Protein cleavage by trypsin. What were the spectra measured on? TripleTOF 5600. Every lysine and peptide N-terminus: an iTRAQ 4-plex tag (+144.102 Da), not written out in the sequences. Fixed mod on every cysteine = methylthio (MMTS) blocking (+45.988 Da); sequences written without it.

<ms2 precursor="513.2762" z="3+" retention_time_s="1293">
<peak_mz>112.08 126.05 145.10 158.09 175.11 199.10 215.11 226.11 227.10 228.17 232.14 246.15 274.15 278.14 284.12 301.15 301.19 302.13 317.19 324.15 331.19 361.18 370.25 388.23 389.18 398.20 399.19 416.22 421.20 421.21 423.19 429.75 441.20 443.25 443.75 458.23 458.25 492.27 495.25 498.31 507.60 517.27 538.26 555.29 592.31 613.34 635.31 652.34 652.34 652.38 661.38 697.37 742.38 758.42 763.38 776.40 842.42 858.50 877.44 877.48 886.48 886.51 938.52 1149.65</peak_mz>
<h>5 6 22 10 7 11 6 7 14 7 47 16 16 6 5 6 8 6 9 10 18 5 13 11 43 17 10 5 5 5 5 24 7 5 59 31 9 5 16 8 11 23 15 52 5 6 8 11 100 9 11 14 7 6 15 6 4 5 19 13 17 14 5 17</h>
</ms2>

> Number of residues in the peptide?
It has 11 residues.

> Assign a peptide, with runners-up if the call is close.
{"EDKPQPPPEGR": "very high"}

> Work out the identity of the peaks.
232.14 y2 | 361.18 y3 | 458.23 y4 | 555.29 y5 | 278.14 y5 2+ | 652.34 y6 | 877.44 y8 | 1149.65 y9 | 274.15 b1 | 389.18 b2 | 661.38 b3 | 331.19 b3 2+ | 758.42 b4 | 886.48 b5 | 443.75 b5 2+ | 492.27 b6 2+ | 215.11 y2-NH3 | 441.20 y4-NH3 | 538.26 y5-NH3 | 635.31 y6-NH3 | 763.38 y7-NH3 | 246.15 a1 | 507.60 parent-NH3 3+ | 284.12 int PEG | 324.15 int PPE | 388.23 int DK | 498.31 int KPQ | 517.27 int PQPPP

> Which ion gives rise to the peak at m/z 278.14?
What appears at m/z 278.14 is y5 2+, namely the last 5 residues (PPEGR), charge 2+.